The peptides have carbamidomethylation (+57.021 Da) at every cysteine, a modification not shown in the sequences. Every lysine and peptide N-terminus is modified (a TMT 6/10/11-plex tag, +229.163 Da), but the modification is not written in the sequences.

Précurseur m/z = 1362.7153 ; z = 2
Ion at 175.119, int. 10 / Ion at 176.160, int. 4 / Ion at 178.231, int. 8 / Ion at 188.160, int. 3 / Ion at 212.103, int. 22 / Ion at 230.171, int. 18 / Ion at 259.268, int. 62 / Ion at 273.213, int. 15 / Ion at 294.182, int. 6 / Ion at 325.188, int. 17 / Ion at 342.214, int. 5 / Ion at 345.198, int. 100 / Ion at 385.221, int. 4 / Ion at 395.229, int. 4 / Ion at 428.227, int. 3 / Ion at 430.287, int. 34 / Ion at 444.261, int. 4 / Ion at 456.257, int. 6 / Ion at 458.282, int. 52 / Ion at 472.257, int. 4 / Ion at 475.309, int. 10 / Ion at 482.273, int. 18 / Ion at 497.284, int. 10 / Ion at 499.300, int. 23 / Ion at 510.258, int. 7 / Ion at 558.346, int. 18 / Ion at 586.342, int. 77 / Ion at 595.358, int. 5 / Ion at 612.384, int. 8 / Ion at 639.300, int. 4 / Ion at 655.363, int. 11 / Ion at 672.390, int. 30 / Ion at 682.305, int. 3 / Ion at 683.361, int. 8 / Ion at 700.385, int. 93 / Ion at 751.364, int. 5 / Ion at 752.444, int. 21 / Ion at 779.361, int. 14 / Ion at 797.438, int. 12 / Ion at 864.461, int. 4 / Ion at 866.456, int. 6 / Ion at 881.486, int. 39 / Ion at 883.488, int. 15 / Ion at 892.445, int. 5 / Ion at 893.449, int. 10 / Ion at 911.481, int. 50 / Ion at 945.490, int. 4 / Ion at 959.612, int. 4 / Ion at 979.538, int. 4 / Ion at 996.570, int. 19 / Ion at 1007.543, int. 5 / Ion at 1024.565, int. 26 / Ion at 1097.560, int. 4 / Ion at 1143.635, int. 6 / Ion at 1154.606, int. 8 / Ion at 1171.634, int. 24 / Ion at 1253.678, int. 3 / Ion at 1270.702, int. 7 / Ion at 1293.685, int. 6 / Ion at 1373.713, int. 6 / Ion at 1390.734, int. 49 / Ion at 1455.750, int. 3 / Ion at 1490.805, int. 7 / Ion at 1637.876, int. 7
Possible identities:
#1 DIQNPNIFVPPVTDEGM(+15.99)IPNLR | 0.99
Mods: oxidation on M17 | Calculated monoisotopic mass: 2723.4155 Da | Error: +0.2 ppm | Cleavages seen: 13 of 21 | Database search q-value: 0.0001 | Source protein: Oxalate decarboxylase OxdD (oxdD, O34767) | Residues: 37-58 | Stretches of unproven order: P10-D14, E15-M17, P19-L21
Interpreted peaks: b1 at 345.198, b4 at 700.385, b3 at 586.342, b2 at 458.282, b6 at 911.481, y13-CH4SO at 1390.734, y8-CH4SO at 881.486, a2 at 430.287, a4 at 672.390, b7 at 1024.565, b8 at 1171.634, y4 at 499.300, NP internal at 212.103, y7-CH4SO at 752.444, a7 at 996.570, cleaved tag at 230.171, y4-NH3 at 482.273, a3 at 558.346, PNI internal at 325.188, a6 at 883.488, b5 at 797.438, y1 at 175.119, b4-NH3 at 683.361, b8-NH3 at 1154.606, y5 at 612.384, b9 at 1270.702, PPVTD internal at 510.258, VPP internal at 294.182, a8 at 1143.635, y12-CH4SO at 1293.685, b7-NH3 at 1007.543, y5-NH3 at 595.358, y8 at 945.490, PNIF internal at 472.257, PPVT internal at 395.229, y10-CH4SO at 1097.560, PPVTDE internal at 639.300, y3-NH3 at 385.221, b9-NH3 at 1253.678

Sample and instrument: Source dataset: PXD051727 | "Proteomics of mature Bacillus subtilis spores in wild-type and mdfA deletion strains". Material from Bacillus subtilis PY79 was analysed. Conditions of this sample: strain: PY79; material: mature spores; extract: high pH reversed-phase peptide fraction; fraction: 4. The peptides come from proteins digested with trypsin. Instrument | Orbitrap Fusion.